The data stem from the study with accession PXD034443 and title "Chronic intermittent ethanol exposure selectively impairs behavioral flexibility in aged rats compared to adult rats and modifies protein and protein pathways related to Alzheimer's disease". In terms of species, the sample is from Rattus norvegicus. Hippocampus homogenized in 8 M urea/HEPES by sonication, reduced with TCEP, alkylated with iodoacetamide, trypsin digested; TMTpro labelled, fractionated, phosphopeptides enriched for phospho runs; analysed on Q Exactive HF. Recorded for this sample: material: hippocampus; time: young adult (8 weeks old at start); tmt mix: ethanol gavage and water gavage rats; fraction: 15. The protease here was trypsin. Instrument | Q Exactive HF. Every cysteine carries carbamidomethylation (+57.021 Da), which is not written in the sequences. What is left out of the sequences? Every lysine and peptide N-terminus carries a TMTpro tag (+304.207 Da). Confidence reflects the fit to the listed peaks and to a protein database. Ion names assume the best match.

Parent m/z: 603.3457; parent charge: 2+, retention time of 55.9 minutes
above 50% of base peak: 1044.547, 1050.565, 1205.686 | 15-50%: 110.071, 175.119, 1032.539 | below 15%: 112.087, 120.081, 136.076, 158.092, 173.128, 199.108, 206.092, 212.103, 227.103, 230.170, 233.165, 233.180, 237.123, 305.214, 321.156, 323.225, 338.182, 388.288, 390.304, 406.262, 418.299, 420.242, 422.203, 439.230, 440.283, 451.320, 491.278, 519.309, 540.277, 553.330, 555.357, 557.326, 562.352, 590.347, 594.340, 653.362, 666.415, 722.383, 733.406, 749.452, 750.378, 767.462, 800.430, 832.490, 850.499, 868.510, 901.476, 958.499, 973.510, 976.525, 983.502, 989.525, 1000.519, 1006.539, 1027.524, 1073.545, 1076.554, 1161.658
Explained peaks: 175.119 y1 +R, 338.182 y2 +Y, 439.230 y3 +T, 540.277 y4 +T, 653.362 y5 +L, 800.430 y6 +F, 406.262 b1 +T, 553.330 b2 +F, 666.415 b3 +L, 767.462 b4 +T, 868.510 b5 +T, 158.092 y1-NH3, 321.156 y2-NH3, 422.203 y3-NH3, 749.452 b4-H2O, 850.499 b5-H2O, 594.340 p-H2O++, 1205.686 p, 112.087 immonium R-NH3, 120.081 immonium F, 136.076 immonium Y, 305.214 tag ion
Likeliest peptide: TFLTTYR (99%)
Chemical formula: C50[13C]7H89N11[15N]2O15
Calculated monoisotopic mass: 1204.6777 Da
Error: -0.7 ppm
Matched intensity: 31%
Backbone bonds with an ion: 6 of 6
Precursor neutral mass: 1204.677 Da